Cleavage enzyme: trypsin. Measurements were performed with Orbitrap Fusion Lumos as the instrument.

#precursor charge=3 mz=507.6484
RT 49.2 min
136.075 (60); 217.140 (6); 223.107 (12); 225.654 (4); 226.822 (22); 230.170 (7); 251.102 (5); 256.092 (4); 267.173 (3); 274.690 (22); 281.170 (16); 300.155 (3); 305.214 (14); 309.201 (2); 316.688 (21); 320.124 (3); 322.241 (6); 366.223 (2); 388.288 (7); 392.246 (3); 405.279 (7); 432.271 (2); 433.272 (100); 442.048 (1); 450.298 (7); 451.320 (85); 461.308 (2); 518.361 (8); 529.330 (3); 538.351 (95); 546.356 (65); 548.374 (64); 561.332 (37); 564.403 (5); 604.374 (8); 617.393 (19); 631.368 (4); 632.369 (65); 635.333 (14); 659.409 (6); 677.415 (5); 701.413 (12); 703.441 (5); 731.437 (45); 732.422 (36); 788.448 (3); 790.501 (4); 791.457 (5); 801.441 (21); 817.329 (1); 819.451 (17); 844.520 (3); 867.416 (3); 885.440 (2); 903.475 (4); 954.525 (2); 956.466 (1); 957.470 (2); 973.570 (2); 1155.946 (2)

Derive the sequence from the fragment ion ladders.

The precursor m/z of 507.6484 at charge 3+ translates to a neutral mass of 1519.923 Da.

From the C-terminus, the y series, with water plus one proton (19.018) as its origin:
y1 451.320: +432.302 = K(+304.21)
y2 548.374: +97.054 = P
y3 677.415: +129.041 = E
y4 790.501: +113.086 = L/I
From the last y ion up to MH+: 730.43 = a gap of unknown composition

b ladder from the N-terminus, baseline proton = 1.007:
b1 433.272: +432.265 = Q with the terminal +304.21
b2 561.332: +128.060 = Q
b3 632.369: +71.037 = A
b4 731.437: +99.068 = V
b5 844.520: +113.083 = L/I
b6 973.570: +129.050 = E
(MH+ - H2O) less the final b ion: 529.35 = maybe K(+304.21) + P; order not shown

[TMTpro]-QQAVIEPK[TMTpro] matches; calculated mass 1519.922 Da. The masses do not tell L from I, so that choice is not read from the ladders.

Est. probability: 0.99
Peaks accounted for: y2 2+ = 274.69, whole tag = 305.21, a1 = 405.28, b1 = 433.27, y1 = 451.32, y2 = 548.37, b2 = 561.33, a3 = 604.37, b3 = 632.37, y3-H2O = 659.41, y3 = 677.42, a4 = 703.44, b4 = 731.44, y4 = 790.50, b5 = 844.52, b6 = 973.57
Probably co-isolated: [TMTpro]-QLADSYSK[TMTpro]/3 at m/z 507.29, with y2 = 538.35, b2 = 546.36, b3 = 617.39, y3 = 701.41, b4 = 732.42, y4 = 788.45, b5 = 819.45, y5 = 903.48